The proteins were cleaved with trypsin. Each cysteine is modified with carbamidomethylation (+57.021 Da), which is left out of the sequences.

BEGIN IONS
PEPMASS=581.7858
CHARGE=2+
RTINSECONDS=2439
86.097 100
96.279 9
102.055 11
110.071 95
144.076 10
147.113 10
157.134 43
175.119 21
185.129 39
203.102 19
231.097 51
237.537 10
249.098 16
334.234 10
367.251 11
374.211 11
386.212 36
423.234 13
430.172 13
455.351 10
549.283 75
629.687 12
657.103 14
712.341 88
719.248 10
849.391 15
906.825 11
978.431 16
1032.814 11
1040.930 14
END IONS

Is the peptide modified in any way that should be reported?
No modification to report.

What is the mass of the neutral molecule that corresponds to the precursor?
The calculation (m/z − 1.00728) × 2 returns 1161.557 Da.

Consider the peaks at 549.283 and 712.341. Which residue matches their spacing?
The peaks are 163.058 apart, matching tyrosine (Y) with residue mass 163.063.

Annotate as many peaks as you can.
- 175.119: y1
- 386.212: y3
- 549.283: y4
- 712.341: y5
- 849.391: y6
- 978.431: y7
- 185.129: b2
- 157.134: a2
- 430.172: int(EHY)
- 86.097: immonium L/I
- 102.055: immonium E
- 110.071: immonium H

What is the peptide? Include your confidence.
ALEHYYPNR (99%)

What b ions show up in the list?
b2.

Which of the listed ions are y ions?
y1, y3, y4, y5, y6 and y7.